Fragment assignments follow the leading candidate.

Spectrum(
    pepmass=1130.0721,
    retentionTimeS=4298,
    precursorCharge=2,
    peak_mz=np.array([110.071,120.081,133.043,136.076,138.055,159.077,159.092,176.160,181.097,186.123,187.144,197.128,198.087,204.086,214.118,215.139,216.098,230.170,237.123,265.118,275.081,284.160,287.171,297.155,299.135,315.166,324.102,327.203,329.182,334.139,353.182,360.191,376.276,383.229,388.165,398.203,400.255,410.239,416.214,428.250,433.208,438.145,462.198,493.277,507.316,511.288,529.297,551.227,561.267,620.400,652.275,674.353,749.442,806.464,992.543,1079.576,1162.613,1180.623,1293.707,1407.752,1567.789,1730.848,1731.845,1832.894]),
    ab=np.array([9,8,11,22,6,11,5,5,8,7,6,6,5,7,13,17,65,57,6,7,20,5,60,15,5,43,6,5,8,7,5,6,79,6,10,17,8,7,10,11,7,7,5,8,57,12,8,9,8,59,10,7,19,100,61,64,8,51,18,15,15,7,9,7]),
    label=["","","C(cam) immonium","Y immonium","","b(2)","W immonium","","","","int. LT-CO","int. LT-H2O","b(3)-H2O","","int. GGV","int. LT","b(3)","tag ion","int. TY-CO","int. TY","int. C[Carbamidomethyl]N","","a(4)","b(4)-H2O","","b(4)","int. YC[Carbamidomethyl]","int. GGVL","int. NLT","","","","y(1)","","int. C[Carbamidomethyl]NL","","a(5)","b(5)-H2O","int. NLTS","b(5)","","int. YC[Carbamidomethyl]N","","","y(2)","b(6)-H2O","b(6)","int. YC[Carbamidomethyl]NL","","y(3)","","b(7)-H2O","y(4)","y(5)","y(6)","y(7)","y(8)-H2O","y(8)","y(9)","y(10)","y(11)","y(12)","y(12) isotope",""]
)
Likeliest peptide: TGGVLTYC[Carbamidomethyl]NLTSWGELMK[TMT6plex] [confident, 99%]
Modified residues: carbamidomethylation on C8 and a TMT 6/10/11-plex tag on K18
Mass error: +0.8 ppm
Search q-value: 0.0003
Organism: Mus musculus

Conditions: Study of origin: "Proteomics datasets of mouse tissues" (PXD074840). Taxonomy: Mus musculus. Conditions of this sample: strain: C57BL/6N; sex: male and female mixed in TMT set. Proteins were proteolysed with trypsin. The mass spectrometer used was Orbitrap Exploris 240, with HCD as the fragmentation method.